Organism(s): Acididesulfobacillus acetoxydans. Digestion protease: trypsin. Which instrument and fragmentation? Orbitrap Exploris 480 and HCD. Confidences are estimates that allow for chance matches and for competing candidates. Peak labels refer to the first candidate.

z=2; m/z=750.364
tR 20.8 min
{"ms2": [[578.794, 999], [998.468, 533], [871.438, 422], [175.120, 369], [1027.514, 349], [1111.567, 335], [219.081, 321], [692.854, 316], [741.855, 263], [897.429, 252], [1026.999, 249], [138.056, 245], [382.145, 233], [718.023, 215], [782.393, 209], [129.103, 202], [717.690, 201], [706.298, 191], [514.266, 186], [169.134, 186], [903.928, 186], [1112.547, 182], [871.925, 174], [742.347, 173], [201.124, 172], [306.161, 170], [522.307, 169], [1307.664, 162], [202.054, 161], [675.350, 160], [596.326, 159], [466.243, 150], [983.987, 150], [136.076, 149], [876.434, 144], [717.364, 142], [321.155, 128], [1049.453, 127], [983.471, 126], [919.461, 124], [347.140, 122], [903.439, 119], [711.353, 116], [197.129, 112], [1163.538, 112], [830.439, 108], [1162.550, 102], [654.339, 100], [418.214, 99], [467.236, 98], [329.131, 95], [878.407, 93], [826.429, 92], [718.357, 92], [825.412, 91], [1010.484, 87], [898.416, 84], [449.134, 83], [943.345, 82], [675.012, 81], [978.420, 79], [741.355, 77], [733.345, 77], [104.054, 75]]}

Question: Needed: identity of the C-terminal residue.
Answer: R, that is, arginine.

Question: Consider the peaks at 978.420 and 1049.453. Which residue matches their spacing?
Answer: Difference 71.033, in line with alanine (A) (residue mass 71.037).

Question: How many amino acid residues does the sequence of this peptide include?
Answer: 12 residues in total.

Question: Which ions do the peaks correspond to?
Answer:
578.794,y9 2+
871.438,y7
175.120,y1
1027.514,y8
692.854,y11 2+
741.855,precursor-NH3 2+
514.266,y8 2+
201.124,a2
522.307,y4
136.076,imm Y
321.155,y2-NH3
1049.453,b9
1162.550,b10
978.420,b8
741.355,precursor-H2O 2+

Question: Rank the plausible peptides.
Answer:
* DIDERGYEAIYR (very high, 99%)
Further peaks fit a co-eluting peptide: AM[Oxidation]YIM[Oxidation]GEDPVLTDADANHVR, 3+, precursor 750.68. Ions: b2 219.081, b3 382.145, y5 596.326, y6 711.353, y7 782.393, y8 897.429, y9 998.468